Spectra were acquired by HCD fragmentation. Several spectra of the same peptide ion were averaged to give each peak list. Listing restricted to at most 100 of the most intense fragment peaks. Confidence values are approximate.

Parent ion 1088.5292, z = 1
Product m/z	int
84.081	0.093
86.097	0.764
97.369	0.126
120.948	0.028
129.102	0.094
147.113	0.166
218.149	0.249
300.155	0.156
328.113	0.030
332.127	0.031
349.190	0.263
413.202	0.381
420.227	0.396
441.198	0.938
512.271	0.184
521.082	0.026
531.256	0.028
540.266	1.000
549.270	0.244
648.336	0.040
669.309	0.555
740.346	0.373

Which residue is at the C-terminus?
Lysine, symbol K.

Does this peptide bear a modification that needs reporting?
The answer is yes: cyclisation to pyroglutamate on Q1.

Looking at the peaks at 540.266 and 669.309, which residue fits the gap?
A residue mass of 129.043, that of glutamate (E), matches the observed gap of 129.043.

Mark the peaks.
147.11	y_1 +K
218.15	y_2 +A
349.19	y_3 +M
420.23	y_4 +A
549.27	y_5 +E
648.34	y_6 +V
328.11	b_3 +Q(-17.03)TD
441.20	b_4 +L
540.27	b_5 +V
669.31	b_6 +E
740.35	b_7 +A
129.10	y_1-H2O
531.26	y_5-H2O
413.20	a_4
512.27	a_5
300.16	internal VEA
332.13	internal EAM
84.08	imm. K-NH3
86.10	imm. L/I

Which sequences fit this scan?
Q(-17.03)TDLVEAMAK (prob. 0.99)

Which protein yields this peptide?
2-dehydro-3-deoxyphosphooctonate aldolase (kdsA, P0A715), residues 121 to 130.

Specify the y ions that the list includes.
y1, y2, y3, y4, y5 and y6.

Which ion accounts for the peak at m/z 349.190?
m/z 349.190 is due to y_3, that is, the last 3 residues (MAK), charge 1+.